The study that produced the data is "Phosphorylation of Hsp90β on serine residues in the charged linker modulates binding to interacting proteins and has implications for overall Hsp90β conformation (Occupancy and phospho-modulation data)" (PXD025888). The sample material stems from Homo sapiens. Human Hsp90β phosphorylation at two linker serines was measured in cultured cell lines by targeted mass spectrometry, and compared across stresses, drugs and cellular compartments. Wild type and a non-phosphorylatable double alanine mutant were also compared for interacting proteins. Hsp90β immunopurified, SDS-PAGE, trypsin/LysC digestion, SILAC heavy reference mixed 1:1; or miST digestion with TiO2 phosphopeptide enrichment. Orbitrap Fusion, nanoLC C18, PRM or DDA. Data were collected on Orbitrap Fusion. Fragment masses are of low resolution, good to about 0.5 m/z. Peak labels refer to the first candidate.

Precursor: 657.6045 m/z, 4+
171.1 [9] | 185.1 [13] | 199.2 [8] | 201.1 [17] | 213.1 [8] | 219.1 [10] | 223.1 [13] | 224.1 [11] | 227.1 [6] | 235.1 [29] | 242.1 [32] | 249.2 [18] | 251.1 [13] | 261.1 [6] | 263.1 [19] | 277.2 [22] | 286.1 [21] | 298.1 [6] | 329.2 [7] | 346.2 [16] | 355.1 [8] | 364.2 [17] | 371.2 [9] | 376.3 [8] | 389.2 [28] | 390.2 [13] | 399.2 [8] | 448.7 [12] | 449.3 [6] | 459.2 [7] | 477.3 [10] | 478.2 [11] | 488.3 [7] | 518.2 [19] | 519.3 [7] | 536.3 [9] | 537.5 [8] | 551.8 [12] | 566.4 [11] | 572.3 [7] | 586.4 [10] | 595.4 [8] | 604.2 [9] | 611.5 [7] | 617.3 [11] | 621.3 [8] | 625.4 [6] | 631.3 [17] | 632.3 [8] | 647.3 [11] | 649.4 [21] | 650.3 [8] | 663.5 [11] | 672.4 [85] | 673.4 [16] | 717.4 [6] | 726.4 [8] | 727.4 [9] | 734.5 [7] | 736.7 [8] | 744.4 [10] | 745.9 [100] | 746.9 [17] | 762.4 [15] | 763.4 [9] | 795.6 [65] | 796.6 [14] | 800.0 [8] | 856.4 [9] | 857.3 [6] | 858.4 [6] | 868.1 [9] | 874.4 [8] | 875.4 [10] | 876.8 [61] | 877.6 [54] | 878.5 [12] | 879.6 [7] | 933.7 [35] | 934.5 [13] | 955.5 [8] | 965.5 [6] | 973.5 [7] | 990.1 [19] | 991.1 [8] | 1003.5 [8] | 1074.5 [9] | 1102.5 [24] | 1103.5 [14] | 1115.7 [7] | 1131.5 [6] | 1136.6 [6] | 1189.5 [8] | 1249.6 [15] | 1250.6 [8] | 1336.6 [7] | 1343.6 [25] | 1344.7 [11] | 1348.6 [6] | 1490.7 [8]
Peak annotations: 242.1 is y(2) +SK[Label:13C(6)15N(2)], 389.2 is y(3) +F, 488.3 is y(4) +V, 617.3 is y(5) +E, 965.5 is y(8) +PK[Label:13C(6)15N(2)]D, 1131.5 is y(9) +R[Label:13C(6)15N(4)], 566.4 is y(9)++, 1343.6 is y(11) +PD, 672.4 is y(11)++, 448.7 is y(11)+++, 1490.7 is y(12) +F, 745.9 is y(12)++, 795.6 is y(13)++ +V, 876.8 is y(14)++ +Y, 933.7 is y(15)++ +I, 990.1 is y(16)++ +L, 171.1 is b(2) +LG, 286.1 is b(3) +D, 399.2 is b(4) +L, 649.4 is b(6) +SY, 762.4 is b(7) +L, 875.4 is b(8) +I, 663.5 is y(11)-H2O++, 631.3 is b(6)-H2O, 621.3 is a(6), 734.5 is a(7), 371.2 is y(3)-H2O or a(4), 632.3 is b(6)-H2O 13C, 650.3 is b(6) 13C, 763.4 is b(7) 13C, 1344.7 is y(11) 13C
Best candidate: LGDLSYLIYVFPDR[Label:13C(6)15N(4)]PK[Label:13C(6)15N(2)]DEVFSK[Label:13C(6)15N(2)] [99%]
Molecular formula: C105[13C]18H185N19[15N]8O35
Theoretical neutral mass: 2626.3893 Da
Mass error: -0.2 ppm
Share of listed intensity explained: 47%
From protein: Signal transducer and activator of transcription 5A (STAT5A, P42229)
Taxon: Homo sapiens
Neutral mass: 2626.389 Da